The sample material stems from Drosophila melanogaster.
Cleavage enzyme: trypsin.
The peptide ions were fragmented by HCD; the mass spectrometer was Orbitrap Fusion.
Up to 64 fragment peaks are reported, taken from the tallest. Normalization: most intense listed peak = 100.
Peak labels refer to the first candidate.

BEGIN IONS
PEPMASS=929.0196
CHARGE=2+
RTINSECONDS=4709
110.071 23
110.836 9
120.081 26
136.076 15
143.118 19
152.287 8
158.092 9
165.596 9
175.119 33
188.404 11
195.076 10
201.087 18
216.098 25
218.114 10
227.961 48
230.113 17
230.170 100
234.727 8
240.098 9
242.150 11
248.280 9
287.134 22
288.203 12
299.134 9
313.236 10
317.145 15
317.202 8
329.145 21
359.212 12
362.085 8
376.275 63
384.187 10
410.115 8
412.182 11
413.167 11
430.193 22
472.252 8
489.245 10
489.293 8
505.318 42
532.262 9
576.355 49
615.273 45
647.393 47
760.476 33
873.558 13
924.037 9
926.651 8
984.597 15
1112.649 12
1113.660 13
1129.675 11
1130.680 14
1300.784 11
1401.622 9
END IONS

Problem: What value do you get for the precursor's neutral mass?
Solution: Taking the proton mass 1.00728 off the m/z and then multiplying by 2 gives 1856.025 Da.

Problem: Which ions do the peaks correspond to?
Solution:
mz,ion
376.275,y1 +K(tmt)
505.318,y2 +E
576.355,y3 +A
647.393,y4 +A
760.476,y5 +L
873.558,y6 +L
1129.675,y8 +QQ
201.087,b2 +(ac)-AS
329.145,b3 +Q
430.193,b4 +T
615.273,b6 +QG
984.597,y7-NH3
1112.649,y8-NH3
412.182,b4-H2O
413.167,b4-NH3
287.134,int. TQG
299.134,int. SQT-H2O
317.145,int. SQT
230.170,intact tag
1113.660,y8-NH3 iso1
1130.680,y8 iso1

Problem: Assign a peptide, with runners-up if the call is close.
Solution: {"(ac)-ASQTQGIQQLLAAEK(tmt)": "confident, 99%"}

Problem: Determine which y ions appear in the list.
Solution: y1, y2, y3, y4, y5, y6 and y8.

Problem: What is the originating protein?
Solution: V-type proton ATPase subunit G (Vha13, Q9XZH6), residues 2 to 16.

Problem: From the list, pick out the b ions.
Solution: b2, b3, b4 and b6.

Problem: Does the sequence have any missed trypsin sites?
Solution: No site was missed.